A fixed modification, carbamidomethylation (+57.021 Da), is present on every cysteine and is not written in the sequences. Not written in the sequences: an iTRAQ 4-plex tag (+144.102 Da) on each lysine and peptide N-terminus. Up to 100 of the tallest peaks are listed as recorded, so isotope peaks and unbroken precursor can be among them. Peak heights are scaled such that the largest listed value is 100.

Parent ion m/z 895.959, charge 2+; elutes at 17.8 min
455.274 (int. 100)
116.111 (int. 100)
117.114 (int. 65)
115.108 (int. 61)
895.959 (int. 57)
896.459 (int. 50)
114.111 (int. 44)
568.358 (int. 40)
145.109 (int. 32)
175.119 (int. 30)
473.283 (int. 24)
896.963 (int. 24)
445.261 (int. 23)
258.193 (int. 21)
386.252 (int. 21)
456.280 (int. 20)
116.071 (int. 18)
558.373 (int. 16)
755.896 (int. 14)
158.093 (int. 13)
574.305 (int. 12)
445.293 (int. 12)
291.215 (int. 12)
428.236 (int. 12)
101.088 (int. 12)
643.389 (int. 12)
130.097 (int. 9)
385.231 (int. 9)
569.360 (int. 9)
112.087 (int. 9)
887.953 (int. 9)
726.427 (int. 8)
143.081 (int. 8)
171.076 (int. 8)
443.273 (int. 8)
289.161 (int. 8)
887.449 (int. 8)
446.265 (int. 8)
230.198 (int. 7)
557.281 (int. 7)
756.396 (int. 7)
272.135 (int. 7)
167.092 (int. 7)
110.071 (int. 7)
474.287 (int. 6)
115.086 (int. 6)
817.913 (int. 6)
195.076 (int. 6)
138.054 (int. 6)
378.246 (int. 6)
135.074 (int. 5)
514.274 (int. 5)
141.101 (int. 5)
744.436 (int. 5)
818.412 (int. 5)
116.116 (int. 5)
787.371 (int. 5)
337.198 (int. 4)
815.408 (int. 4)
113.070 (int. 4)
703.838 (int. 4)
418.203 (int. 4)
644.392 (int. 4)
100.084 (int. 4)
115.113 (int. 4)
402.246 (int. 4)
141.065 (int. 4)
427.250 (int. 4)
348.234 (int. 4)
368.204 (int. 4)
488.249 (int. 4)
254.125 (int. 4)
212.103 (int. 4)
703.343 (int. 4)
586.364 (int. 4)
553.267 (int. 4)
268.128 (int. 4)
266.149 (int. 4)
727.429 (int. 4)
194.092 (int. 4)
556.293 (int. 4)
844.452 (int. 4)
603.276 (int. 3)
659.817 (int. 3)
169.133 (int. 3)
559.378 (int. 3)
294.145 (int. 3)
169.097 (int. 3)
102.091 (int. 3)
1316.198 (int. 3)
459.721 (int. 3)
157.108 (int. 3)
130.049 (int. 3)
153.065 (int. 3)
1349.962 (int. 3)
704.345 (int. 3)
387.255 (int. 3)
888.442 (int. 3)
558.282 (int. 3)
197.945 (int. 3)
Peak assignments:
y1 +R: 175.119
y3 +NR: 445.261
y4 +E: 574.305
y5 +E: 703.343
y7^2+ +NT: 459.721
y10^2+ +GTE: 603.276
y11^2+ +I: 659.817
b1 +L: 258.193
b2 +Q: 386.252
b3 +S: 473.283
b4 +I: 586.364
b5 +G: 643.389
b6 +T: 744.436
y1-H2O: 157.108
y1-NH3: 158.093
y3-H2O: 427.250
y3-NH3: 428.236
y4-H2O: 556.293
y4-NH3: 557.281
y6-NH3: 787.371
b3-H2O: 455.274
b4-H2O: 568.358
b6-H2O: 726.427
a1: 230.198
a3: 445.293
a4: 558.373
precursor-NH3^2+: 887.449
precursor^2+: 895.959
Imm-R-NH3: 112.087
cleaved tag: 145.109
reporter: 114.111
reporter: 115.108
reporter: 115.113
reporter: 116.111
reporter: 116.116
reporter: 117.114
b2 iso1: 387.255
y3 iso1: 446.265
b3-H2O iso1: 456.280
b3 iso1: 474.287
y4-NH3 iso1: 558.282
a4 iso1: 559.378
b4-H2O iso1: 569.360
b5 iso1: 644.392
y5 iso1: 704.345
b6-H2O iso1: 727.429
precursor-NH3^2+ iso1: 887.953
precursor^2+ iso1: 896.459
precursor^2+ iso2: 896.963
ID: LQSIGTENTEENRR
Estimated probability: 99%
Matched intensity: 76%; Bonds covered: 11 of 13; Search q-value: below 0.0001; Protein match: Fructose-bisphosphate aldolase A (ALDOA, P04075); Precursor neutral mass: 1789.903 Da; Order not shown by the fragments: N8-T9, N12-R13

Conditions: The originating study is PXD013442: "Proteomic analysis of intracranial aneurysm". The sample analysed here came from Homo sapiens. Conditions of this sample: material: brain vessel tissue; groups in itraq mix: control and three intracranial aneurysm subgroups (pooled). Digestion: trypsin. For these measurements the instrument was LTQ Orbitrap and fragmentation was done by HCD.